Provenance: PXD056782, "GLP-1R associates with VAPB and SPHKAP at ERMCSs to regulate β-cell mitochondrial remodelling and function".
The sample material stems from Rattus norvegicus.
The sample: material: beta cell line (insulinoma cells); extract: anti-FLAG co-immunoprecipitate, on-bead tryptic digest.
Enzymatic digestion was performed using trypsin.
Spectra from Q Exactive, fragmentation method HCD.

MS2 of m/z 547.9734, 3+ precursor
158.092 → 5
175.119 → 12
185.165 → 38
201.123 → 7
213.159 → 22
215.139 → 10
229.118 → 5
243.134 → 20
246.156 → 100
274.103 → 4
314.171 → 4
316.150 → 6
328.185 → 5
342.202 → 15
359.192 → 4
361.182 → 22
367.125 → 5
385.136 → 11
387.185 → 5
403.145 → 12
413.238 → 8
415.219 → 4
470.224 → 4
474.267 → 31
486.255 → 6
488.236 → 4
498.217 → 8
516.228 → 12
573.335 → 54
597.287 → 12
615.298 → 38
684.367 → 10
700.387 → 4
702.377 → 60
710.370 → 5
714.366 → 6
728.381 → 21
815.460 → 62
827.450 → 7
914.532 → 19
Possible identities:
* VIEASDIVLEVLDAR - 0.99
Modifications: none
Theoretical neutral mass: 1640.8985 Da
Matched intensity: 91%
Organism: Rattus norvegicus
Observed mass: 1640.898 Da
Annotated peaks:
175.119  y1 +R
246.156  y2 +A
361.182  y3 +D
474.267  y4 +L
573.335  y5 +V
702.377  y6 +E
815.460  y7 +L
914.532  y8 +V
213.159  b2 +VI
342.202  b3 +E
413.238  b4 +A
615.298  b6 +SD
728.381  b7 +I
827.450  b8 +V
158.092  y1-17
684.367  y6-18
597.287  b6-18
710.370  b7-18
185.165  a2
700.387  a7
201.123  int. DI-28
215.139  int. IE-28
229.118  int. DI
243.134  int. IE
274.103  int. ASD
314.171  int. IEA
316.150  int. SDI
328.185  int. DIV
387.185  int. ASDI
403.145  int. EASD
415.219  int. SDIV